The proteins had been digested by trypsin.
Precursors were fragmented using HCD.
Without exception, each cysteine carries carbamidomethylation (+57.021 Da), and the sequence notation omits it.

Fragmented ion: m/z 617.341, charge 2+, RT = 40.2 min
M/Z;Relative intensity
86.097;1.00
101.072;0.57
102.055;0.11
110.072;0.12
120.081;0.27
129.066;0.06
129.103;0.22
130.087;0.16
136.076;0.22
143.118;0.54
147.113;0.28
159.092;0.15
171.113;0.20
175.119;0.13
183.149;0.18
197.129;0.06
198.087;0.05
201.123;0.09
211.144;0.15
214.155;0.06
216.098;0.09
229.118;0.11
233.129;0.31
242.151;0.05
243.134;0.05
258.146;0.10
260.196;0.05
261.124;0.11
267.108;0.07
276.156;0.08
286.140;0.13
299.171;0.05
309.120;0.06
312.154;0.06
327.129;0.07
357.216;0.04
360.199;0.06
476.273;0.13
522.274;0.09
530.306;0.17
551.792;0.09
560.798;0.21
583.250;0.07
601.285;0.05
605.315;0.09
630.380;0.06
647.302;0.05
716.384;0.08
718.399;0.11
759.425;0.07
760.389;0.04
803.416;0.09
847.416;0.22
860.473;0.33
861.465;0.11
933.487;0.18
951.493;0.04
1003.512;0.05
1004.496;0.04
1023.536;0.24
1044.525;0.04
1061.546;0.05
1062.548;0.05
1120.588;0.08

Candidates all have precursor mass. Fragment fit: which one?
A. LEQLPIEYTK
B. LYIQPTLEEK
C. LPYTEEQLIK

LPYTEEQLIK, listed as C. b and y ions that find a matching peak: 4 for A, 5 for B and 9 for C.

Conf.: 0.99
Matched peaks:
y1: 147.113
y2: 260.196
y5: 630.380
y6: 759.425
y7: 860.473
y8: 1023.536
y9: 1120.588
y9++: 560.798
b2: 211.144
y1-H2O: 129.103
y1-NH3: 130.087
y9-H2O++: 551.792
a2: 183.149
L/I immonium: 86.097
Q immonium: 101.072
E immonium: 102.055
Y immonium: 136.076
Probable second peptide in the scan: LDGVSLDEVER, 2+, precursor 616.31. Ions: y1 175.119, b2 229.118, b3 286.140, y5 647.302, y7 847.416, y9 1003.512